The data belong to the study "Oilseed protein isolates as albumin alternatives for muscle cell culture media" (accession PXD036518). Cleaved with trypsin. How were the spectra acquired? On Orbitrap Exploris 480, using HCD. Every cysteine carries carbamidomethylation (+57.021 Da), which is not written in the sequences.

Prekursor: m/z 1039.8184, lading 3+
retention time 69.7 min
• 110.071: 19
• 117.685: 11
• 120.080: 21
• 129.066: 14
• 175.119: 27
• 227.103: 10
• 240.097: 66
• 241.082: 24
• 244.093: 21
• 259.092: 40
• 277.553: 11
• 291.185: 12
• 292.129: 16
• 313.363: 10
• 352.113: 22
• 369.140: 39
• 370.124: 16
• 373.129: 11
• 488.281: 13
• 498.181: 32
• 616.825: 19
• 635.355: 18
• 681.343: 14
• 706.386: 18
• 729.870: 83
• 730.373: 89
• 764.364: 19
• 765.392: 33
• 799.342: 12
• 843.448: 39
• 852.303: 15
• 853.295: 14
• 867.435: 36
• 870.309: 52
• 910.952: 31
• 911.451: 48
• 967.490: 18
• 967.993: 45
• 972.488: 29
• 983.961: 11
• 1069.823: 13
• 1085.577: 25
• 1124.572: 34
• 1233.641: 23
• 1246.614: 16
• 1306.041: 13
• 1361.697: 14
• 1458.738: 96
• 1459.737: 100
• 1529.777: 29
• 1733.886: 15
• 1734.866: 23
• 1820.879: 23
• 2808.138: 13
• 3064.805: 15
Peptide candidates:
* [Gln->pyro-Glu]-QQEEENEGGSILSGFAPEFLEHAFVVDR [99%]
Mods: cyclisation to pyroglutamate on the N-terminus
Molecular formula: C138H201N35O48
Precursor error: -0.9 ppm
Intensity explained: 79%
Cleavages seen: 18 of 27
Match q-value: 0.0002
Residues whose order the peaks leave open: Q1-Q2, E5-E7, G8-I11, G14-F15, V25-D27
What each peak is: 110.071 H immonium, 120.080 F immonium, 175.119 y1, 227.103 int(PE), 240.097 b2, 241.082 int(EE-H2O), 244.093 int(EN), 259.092 int(EE), 292.129 int(SGF), 352.113 b3-NH3, 369.140 b3, 488.281 y4, 498.181 b4, 616.825 y10++, 635.355 y5, 681.343 y11++, 706.386 y6, 729.870 y12++, 730.373 y12++ M+1, 765.392 y13++, 843.448 y7, 852.303 b7-H2O, 867.435 y15++, 870.309 b7, 910.952 y16++, 911.451 y16++ M+1, 967.490 y17++, 972.488 y8, 1085.577 y9, 1124.572 y21++, 1361.697 y11, 1458.738 y12, 1459.737 y12 M+1, 1529.777 y13, 1820.879 y16